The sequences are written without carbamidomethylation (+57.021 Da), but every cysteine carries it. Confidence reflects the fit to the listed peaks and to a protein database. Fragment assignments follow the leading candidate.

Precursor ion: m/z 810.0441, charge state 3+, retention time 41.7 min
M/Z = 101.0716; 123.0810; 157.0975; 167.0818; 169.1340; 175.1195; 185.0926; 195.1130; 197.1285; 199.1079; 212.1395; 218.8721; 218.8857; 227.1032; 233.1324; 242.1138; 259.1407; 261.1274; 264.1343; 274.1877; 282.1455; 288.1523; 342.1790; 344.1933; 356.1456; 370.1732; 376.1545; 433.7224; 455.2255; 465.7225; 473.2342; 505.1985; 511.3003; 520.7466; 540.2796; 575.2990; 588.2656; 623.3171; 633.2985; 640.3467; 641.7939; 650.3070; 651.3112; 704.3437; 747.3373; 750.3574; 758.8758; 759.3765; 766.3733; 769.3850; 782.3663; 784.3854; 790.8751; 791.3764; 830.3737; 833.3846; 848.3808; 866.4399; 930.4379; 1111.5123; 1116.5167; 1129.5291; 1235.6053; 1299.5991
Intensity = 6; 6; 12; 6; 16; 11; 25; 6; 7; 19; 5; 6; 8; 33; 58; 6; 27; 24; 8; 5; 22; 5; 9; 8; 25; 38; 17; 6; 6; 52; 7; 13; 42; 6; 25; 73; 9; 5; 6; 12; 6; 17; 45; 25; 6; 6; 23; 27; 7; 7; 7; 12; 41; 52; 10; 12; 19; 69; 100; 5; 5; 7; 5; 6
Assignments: 175.1195 = y1 +R | 274.1877 = y2 +V | 575.2990 = y5 +PGM[Oxidation] | 288.1523 = y5++ | 704.3437 = y6 +E | 833.3846 = y7 +E | 930.4379 = y8 +P | 465.7225 = y8++ | 1299.5991 = y12 | 650.3070 = y12++ | 790.8751 = y15++ +PPS | 261.1274 = b2 +M[Oxidation]L | 376.1545 = b3 +D | 505.1985 = b4 +E | 747.3373 = b5 +K[GG] | 848.3808 = b6 +T | 1129.5291 = b9 +PPS | 511.3003 = y5-CH4SO | 640.3467 = y6-CH4SO | 769.3850 = y7-CH4SO | 866.4399 = y8-CH4SO | 433.7224 = y8-CH4SO++ | 520.7466 = y9-H2O++ | 1235.6053 = y12-CH4SO | 641.7939 = y12-NH3++ | 758.8758 = y15-CH4SO++ | 782.3663 = y15-NH3++ | 197.1285 = b2-CH4SO | 784.3854 = b6-CH4SO | 830.3737 = b6-H2O | 1111.5123 = b9-H2O | 233.1324 = a2 | 157.0975 = PS-CO internal | 167.0818 = PS-H2O internal | 185.0926 = PS internal | 195.1130 = PP internal | 199.1079 = TP internal | 227.1032 = PE internal | 242.1138 = PSG internal | 264.1343 = PPS-H2O internal | 282.1455 = PPS internal | 344.1933 = K[GG]T internal | 356.1456 = PEE internal | 370.1732 = PSGQ internal | 455.2255 = EK[GG]T-H2O internal | 473.2342 = EK[GG]T internal | 588.2656 = DEK[GG]T internal | 101.0716 = immonium Q | 759.3765 = y15-CH4SO++ M+1 | 791.3764 = y15++ M+1
Candidates, best first:
#1 M[Oxidation]LDEK[GG]TPPSPSGQPEEPGM[Oxidation]VR: 99%
Explained intensity: 85% | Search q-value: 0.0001 | Precursor neutral mass: 2427.110 Da | Residues the ladder does not order: M1-L2, P7-S9, P10-Q13, P17-M19

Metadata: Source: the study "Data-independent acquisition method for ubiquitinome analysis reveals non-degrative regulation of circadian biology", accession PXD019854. The sample originates from Homo sapiens. Recorded for this sample: strain: U2OS; material: cells; treatment: MG132 (proteasome inhibitor); dose: 10 µM; time: 4 h; medium: DMEM with 10% fetal bovine serum; extract: diGly (K-ε-GG) antibody enrichment; fraction: pool P2. Proteins were cut into peptides with trypsin. Acquisition details: instrument Q Exactive, fragmentation HCD.